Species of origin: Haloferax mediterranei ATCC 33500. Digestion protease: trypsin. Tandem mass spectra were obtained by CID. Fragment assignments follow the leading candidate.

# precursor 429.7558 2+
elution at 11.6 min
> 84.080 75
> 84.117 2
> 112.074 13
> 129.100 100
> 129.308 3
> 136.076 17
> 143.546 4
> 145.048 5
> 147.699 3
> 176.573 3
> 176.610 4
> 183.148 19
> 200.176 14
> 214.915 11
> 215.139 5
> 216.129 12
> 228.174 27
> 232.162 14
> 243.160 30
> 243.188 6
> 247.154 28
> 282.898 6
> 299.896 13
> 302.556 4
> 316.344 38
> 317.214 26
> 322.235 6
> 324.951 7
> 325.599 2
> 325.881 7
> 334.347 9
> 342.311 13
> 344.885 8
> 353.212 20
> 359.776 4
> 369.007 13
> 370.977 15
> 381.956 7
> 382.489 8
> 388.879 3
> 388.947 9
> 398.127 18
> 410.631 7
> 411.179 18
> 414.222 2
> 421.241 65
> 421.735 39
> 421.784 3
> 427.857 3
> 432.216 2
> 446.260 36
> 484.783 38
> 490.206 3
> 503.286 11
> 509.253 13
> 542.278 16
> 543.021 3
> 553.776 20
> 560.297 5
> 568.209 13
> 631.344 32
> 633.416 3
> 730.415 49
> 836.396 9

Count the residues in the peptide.
The peptide is 9 residues long.

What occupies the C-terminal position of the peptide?
Lysine [K].

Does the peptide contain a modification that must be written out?
No modifications to list.

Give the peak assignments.
- K-NH3 immonium, 84.080
- a2, 200.176
- b2, 228.174
- y3, 317.214
- b4-NH3, 353.212
- prec-NH3(2+), 421.241
- y6, 560.297
- y7, 631.344
- y8, 730.415

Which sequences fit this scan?
KVAAGDLGK
Confidence: 0.90
Other possibilities: none

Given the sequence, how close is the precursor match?
The expected m/z is 429.7558, making the error 0.0 ppm.

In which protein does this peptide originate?
3-hydroxyacyl-CoA dehydrogenase (hbd1, I3R4Q6), residues 268 to 276.

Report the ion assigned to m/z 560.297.
At m/z 560.297: y6, corresponding to the last 6 residues (AGDLGK), charge 1+.